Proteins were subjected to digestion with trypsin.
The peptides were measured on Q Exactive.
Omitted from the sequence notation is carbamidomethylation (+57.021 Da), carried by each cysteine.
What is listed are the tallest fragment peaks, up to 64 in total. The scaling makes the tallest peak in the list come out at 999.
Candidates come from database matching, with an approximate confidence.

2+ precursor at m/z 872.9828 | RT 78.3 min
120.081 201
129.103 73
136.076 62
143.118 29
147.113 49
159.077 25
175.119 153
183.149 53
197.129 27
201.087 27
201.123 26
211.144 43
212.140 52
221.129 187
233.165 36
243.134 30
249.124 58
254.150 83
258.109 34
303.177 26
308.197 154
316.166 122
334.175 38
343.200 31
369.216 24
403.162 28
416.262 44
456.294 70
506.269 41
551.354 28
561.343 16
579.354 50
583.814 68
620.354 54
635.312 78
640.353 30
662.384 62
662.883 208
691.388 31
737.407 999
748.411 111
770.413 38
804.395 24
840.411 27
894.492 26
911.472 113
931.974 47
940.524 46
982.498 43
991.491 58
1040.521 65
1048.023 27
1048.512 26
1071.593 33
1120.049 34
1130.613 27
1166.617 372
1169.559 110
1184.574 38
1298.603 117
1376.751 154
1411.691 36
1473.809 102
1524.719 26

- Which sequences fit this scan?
  GTLPPLPEGLGAGEAPLR
Probability correct: 99%
Next best: -

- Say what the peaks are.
  159.077 is b2; 175.119 is y1; 183.149 is internal LP-CO; 201.087 is internal EA; 211.144 is internal LP; 254.150 is b3-H2O; 258.109 is internal AGE; 308.197 is internal LPP; 369.216 is b4; 456.294 is y4; 551.354 is a6; 561.343 is b6-H2O; 579.354 is b6; 583.814 is y12 2+; 640.353 is y13 2+; 737.407 is y15 2+; 770.413 is y8; 940.524 is y10; 1166.617 is y12; 1376.751 is y14; 1473.809 is y15
Further peaks fit a co-eluting peptide: VSFLEEEYGAGFIQR, 2+, precursor 872.93. Ions: 303.177 is y2; 334.175 is b3; 416.262 is y3; 620.354 is y5; 691.388 is y6; 748.411 is y7; 911.472 is y8; 1040.521 is y9; 1169.559 is y10; 1298.603 is y11; 1411.691 is y12